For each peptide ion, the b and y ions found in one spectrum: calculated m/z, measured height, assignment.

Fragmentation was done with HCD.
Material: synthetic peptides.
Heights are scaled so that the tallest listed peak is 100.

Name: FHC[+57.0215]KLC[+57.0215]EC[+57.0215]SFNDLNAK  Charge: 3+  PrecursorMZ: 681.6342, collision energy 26
147.113 13 y1
218.150 15 y2
285.135 58 b2
332.193 3 y3
445.277 16 y4
488.212 5 b7++
560.304 4 y5
568.228 13 b8++
611.744 5 b9++
674.347 18 y6
685.278 5 b10++
799.813 28 b12++
821.415 19 y7
856.355 6 b13++
879.884 100 y14++
908.447 22 y8
913.376 11 b14++
948.414 4 y15++
1068.478 13 y9
1197.521 5 y10

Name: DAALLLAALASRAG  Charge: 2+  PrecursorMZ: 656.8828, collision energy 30
147.076 4 y2
187.071 23 b2
258.108 99 b3
303.178 19 y3
371.193 87 b4
390.210 32 y4
461.247 48 y5
484.277 61 b5
574.331 43 y6
597.361 20 b6
645.368 69 y7
668.398 20 b7
716.405 99 y8
739.435 19 b8
829.489 100 y9
852.519 6 b9
923.556 4 b10
942.573 48 y10
1055.657 11 y11
1126.694 3 y12
1166.689 5 b12

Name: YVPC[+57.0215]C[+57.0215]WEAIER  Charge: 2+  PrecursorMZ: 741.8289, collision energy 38
175.119 47 y1
263.139 9 b2
304.162 15 y2
417.246 13 y3
482.221 2 y7++
488.283 55 y4
562.237 7 y8++
610.763 23 y9++
617.325 45 y5
803.405 64 y6
963.435 100 y7
1123.466 86 y8
1220.519 80 y9